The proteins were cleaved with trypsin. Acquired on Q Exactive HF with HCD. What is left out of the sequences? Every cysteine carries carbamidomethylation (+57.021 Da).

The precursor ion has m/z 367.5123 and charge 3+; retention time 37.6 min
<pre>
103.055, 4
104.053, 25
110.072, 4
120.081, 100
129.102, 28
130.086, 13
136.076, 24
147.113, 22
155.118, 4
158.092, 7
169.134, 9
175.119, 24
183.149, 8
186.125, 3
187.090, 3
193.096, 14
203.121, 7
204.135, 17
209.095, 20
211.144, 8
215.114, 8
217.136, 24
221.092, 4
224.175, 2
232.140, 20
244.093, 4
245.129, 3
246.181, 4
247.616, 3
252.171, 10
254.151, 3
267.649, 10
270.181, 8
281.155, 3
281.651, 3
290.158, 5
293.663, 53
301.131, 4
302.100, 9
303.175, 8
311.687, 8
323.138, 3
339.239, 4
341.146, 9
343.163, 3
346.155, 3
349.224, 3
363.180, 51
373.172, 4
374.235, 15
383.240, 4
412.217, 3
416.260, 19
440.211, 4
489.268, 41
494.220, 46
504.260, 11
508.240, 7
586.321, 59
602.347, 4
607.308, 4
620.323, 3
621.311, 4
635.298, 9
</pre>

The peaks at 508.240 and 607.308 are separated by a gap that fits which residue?
The residue matching the gap of 99.068 is valine (V), residue mass 99.068.

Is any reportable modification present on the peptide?
None.

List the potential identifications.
{"YKDTVMMGR": 0.99}

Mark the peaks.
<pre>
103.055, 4 unknown
104.053, 25 imm. M
110.072, 4 unknown
120.081, 100 unknown
129.102, 28 unknown
130.086, 13 unknown
136.076, 24 imm. Y
147.113, 22 unknown
155.118, 4 unknown
158.092, 7 y1-NH3
169.134, 9 unknown
175.119, 24 y1
183.149, 8 unknown
186.125, 3 unknown
187.090, 3 unknown
193.096, 14 unknown
203.121, 7 unknown
204.135, 17 unknown
209.095, 20 unknown
211.144, 8 unknown
215.114, 8 y2-NH3
217.136, 24 unknown
221.092, 4 unknown
224.175, 2 unknown
232.140, 20 y2
244.093, 4 unknown
245.129, 3 unknown
246.181, 4 unknown
247.616, 3 y4 2+
252.171, 10 unknown
254.151, 3 unknown
267.649, 10 unknown
270.181, 8 unknown
281.155, 3 unknown
281.651, 3 unknown
290.158, 5 unknown
293.663, 53 unknown
301.131, 4 unknown
302.100, 9 unknown
303.175, 8 unknown
311.687, 8 unknown
323.138, 3 unknown
339.239, 4 unknown
341.146, 9 unknown
343.163, 3 unknown
346.155, 3 y3-NH3
349.224, 3 unknown
363.180, 51 y3
373.172, 4 unknown
374.235, 15 unknown
383.240, 4 unknown
412.217, 3 unknown
416.260, 19 unknown
440.211, 4 unknown
489.268, 41 unknown
494.220, 46 y4
504.260, 11 unknown
508.240, 7 b4
586.321, 59 unknown
602.347, 4 unknown
607.308, 4 b5
620.323, 3 unknown
621.311, 4 unknown
635.298, 9 unknown
</pre>

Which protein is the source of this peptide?
Adenylosuccinate lyase (BSQ50_07685, A0A3S6R1J6, Liquorilactobacillus nagelii), residues 131 to 139 (not unique: other genes encoding it, 1).

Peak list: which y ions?
y1, y2, y3 and y4.